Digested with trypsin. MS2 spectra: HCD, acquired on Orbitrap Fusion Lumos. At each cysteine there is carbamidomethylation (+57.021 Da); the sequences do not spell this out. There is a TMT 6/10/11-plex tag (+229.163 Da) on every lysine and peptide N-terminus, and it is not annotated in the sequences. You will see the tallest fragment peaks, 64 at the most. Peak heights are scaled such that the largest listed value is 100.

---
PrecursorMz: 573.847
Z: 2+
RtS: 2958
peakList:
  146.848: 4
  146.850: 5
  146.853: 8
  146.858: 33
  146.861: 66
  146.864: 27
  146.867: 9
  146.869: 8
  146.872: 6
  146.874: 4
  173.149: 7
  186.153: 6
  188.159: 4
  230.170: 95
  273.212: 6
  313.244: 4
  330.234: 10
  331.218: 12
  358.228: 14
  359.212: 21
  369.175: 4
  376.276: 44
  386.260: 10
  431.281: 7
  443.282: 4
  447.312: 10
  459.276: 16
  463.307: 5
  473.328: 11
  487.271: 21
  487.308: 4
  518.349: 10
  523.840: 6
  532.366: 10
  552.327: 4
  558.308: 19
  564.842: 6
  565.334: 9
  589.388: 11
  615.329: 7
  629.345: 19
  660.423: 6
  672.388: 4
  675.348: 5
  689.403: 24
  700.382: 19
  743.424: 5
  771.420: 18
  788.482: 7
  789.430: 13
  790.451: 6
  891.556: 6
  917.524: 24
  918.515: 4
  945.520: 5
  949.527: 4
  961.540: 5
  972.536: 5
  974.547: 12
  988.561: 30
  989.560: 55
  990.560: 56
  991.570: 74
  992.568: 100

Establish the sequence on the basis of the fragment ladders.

A precursor at m/z 573.847 with charge 2+ means a neutral mass of 1145.679 Da.

y series from the C-terminal end, starting value H2O + H+ (19.018):
y1 376.276: +357.258 = K(+229.16)
y2 447.312: +71.036 = A
y3 518.349: +71.037 = A
y4 589.388: +71.039 = A
y5 660.423: +71.035 = A
y6 788.482: +128.059 = Q
The whole peptide (MH+) lies 358.20 above the last y ion, matching E with the terminal +229.16

b series, reading in from the N-terminus, initial value a proton (1.007):
b1 359.212: +358.205 = E with the terminal +229.16
b2 487.271: +128.059 = Q
b3 558.308: +71.037 = A
b4 629.345: +71.037 = A
b5 700.382: +71.037 = A
b6 771.420: +71.038 = A
Between the last b ion and the whole peptide (MH+ - H2O): 357.26 = K(+229.16)

The spectrum is assigned to EQAAAAK, calculated mass 1145.681 Da.

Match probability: 99%
Assignments:
230.170 cleaved tag
331.218 a1
359.212 b1
376.276 y1
447.312 y2
459.276 a2
487.271 b2
518.349 y3
558.308 b3
564.842 p-H2O++
565.334 p-NH3++
589.388 y4
629.345 b4
660.423 y5
672.388 a5
700.382 b5
743.424 a6
771.420 b6
788.482 y6